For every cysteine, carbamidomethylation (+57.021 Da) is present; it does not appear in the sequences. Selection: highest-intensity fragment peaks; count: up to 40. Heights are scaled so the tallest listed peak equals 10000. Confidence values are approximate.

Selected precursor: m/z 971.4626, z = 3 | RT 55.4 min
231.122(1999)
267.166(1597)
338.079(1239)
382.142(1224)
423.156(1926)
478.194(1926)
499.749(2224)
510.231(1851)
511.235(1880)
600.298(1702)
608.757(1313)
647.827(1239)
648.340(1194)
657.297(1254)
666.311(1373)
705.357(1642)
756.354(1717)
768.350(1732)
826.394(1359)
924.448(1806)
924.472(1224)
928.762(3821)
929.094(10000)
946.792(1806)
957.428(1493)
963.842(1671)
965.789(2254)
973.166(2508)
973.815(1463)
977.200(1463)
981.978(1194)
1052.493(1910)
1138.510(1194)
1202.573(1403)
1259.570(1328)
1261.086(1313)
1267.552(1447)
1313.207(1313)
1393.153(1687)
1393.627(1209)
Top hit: KHEDFVTTMTANEDKIQGVCSFAQR
P(correct): 0.90
PTMs: only the fixed ones
Calculated mass: 2911.3593 Da
Error: +2.3 ppm
Matched intensity: 41%
Bonds covered: 9 of 24
Explained peaks:
y6 768.350
y8 924.448
y9 1052.493
y14++ 826.394
y22++ 1259.570
y24+++ 928.762
b4 510.231
b5 657.297
b6 756.354
b22-H2O++ 1261.086
prec-NH3+++ 965.789
y24+++ isotope 929.094

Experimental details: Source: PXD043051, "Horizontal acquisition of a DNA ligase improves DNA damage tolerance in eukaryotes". Organism(s): Adineta vaga. Sample details: material: whole animal soluble protein extract. Protease for the digest: trypsin. The instrument was timsTOF Pro.